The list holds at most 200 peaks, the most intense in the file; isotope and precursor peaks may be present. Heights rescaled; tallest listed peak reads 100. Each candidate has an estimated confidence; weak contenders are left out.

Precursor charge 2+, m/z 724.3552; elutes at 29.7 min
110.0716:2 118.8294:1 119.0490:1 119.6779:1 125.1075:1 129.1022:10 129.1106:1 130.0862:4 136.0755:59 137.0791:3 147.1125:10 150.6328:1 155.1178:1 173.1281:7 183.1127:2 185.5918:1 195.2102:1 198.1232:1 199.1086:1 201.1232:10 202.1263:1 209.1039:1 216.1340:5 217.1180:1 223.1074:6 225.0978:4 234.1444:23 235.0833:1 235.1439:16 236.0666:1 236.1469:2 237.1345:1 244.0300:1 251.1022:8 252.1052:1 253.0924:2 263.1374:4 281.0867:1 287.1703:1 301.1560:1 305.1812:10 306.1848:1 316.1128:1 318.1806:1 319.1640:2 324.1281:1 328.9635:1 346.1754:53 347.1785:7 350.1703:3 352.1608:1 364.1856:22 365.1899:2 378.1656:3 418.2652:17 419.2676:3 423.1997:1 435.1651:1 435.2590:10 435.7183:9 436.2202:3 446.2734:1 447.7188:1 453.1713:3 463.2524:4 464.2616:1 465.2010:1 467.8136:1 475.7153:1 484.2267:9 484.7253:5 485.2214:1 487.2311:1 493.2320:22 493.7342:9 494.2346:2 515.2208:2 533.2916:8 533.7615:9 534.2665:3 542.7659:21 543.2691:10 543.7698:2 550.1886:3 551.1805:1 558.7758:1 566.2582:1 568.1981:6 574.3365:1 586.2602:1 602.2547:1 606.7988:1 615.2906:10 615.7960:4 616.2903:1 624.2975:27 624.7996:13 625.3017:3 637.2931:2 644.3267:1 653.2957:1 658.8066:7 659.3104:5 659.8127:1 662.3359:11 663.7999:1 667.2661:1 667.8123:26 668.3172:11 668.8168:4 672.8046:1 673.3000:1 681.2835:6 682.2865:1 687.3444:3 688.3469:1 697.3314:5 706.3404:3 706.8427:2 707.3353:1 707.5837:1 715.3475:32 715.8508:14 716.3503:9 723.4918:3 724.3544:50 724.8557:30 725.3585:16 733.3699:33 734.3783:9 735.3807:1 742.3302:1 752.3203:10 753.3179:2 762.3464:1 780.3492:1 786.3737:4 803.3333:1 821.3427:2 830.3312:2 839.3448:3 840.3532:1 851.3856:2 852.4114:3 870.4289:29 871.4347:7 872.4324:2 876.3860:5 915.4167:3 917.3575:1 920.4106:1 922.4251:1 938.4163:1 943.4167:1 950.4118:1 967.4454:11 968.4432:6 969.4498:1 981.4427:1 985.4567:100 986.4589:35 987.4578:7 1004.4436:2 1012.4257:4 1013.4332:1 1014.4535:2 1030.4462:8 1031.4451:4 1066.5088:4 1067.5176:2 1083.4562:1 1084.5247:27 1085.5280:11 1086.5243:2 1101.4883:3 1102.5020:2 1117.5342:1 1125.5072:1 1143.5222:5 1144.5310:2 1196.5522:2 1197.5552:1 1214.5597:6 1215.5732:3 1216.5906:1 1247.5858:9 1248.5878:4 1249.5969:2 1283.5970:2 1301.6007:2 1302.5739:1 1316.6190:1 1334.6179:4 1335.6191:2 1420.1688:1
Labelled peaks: {"147.1125": "y1", "234.1444": "y2", "305.1812": "y3", "418.2652": "y4", "533.2916": "y5", "662.3359": "y6", "733.3699": "y7", "870.4289": "y8", "435.7183": "y8++", "985.4567": "y9", "493.2320": "y9++", "1084.5247": "y10", "542.7659": "y10++", "1247.5858": "y11", "624.2975": "y11++", "1334.6179": "y12", "667.8123": "y12++", "201.1232": "b2", "364.1856": "b3", "463.2524": "b4", "786.3737": "b7", "915.4167": "b8", "1030.4462": "b9", "1143.5222": "b10", "1214.5597": "b11", "1301.6007": "b12", "129.1022": "y1-H2O", "130.0862": "y1-NH3", "216.1340": "y2-H2O", "217.1180": "y2-NH3", "287.1703": "y3-H2O", "644.3267": "y6-H2O", "852.4114": "y8-H2O", "967.4454": "y9-H2O", "484.2267": "y9-H2O++", "1066.5088": "y10-H2O", "533.7615": "y10-H2O++", "615.2906": "y11-H2O++", "1316.6190": "y12-H2O", "658.8066": "y12-H2O++", "183.1127": "b2-H2O", "346.1754": "b3-H2O", "697.3314": "b6-H2O", "1012.4257": "b9-H2O", "1196.5522": "b11-H2O", "1283.5970": "b12-H2O", "173.1281": "a2", "435.2590": "a4", "724.3544": "precursor++", "209.1039": "internal HA", "223.1074": "internal SY-CO", "225.0978": "internal N[Deamidated]H-CO", "235.1439": "internal YV-CO", "251.1022": "internal SY", "253.0924": "internal N[Deamidated]H", "263.1374": "internal YV", "316.1128": "internal AED", "324.1281": "internal N[Deamidated]HA", "350.1703": "internal SYV", "352.1608": "internal VN[Deamidated]H", "378.1656": "internal YVN[Deamidated]", "423.1997": "internal VN[Deamidated]HA", "453.1713": "internal N[Deamidated]HAE", "515.2208": "internal YVN[Deamidated]H", "110.0716": "imm(H)", "136.0755": "imm(Y)", "137.0791": "imm(Y) isotope", "202.1263": "b2 isotope", "236.1469": "internal YV-CO isotope", "252.1052": "internal SY isotope", "306.1848": "y3 isotope", "347.1785": "b3-H2O isotope", "365.1899": "b3 isotope", "419.2676": "y4 isotope", "436.2202": "y8++ isotope", "484.7253": "y9-H2O++ isotope", "493.7342": "y9++ isotope", "494.2346": "y9++ 2nd isotope", "534.2665": "y10-H2O++ isotope", "543.2691": "y10++ isotope", "543.7698": "y10++ 2nd isotope", "615.7960": "y11-H2O++ isotope", "624.7996": "y11++ isotope", "625.3017": "y11++ 2nd isotope", "659.3104": "y12-H2O++ isotope", "659.8127": "y12-H2O++ 2nd isotope", "668.3172": "y12++ isotope", "668.8168": "y12++ 2nd isotope", "724.8557": "precursor++ isotope", "725.3585": "precursor++ 2nd isotope", "734.3783": "y7 isotope", "735.3807": "y7 2nd isotope", "871.4347": "y8 isotope", "872.4324": "y8 2nd isotope", "968.4432": "y9-H2O isotope", "969.4498": "y9-H2O 2nd isotope", "986.4589": "y9 isotope", "987.4578": "y9 2nd isotope", "1013.4332": "b9-H2O isotope", "1031.4451": "b9 isotope", "1067.5176": "y10-H2O isotope", "1085.5280": "y10 isotope", "1086.5243": "y10 2nd isotope", "1144.5310": "b10 isotope", "1197.5552": "b11-H2O isotope", "1215.5732": "b11 isotope", "1248.5878": "y11 isotope", "1249.5969": "y11 2nd isotope", "1335.6191": "y12 isotope"}
Peptide: LSYVN[Deamidated]HAEDLASK
Confidence: almost certain, 99%
Lower-ranked matches: nothing close
Modifications: deamidation on N5 | Error: -2.2 ppm | Neutral mass: 1446.696 Da

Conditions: Sampled organism(s): Homo sapiens. enzyme=trypsin. The fragmentation method was HCD.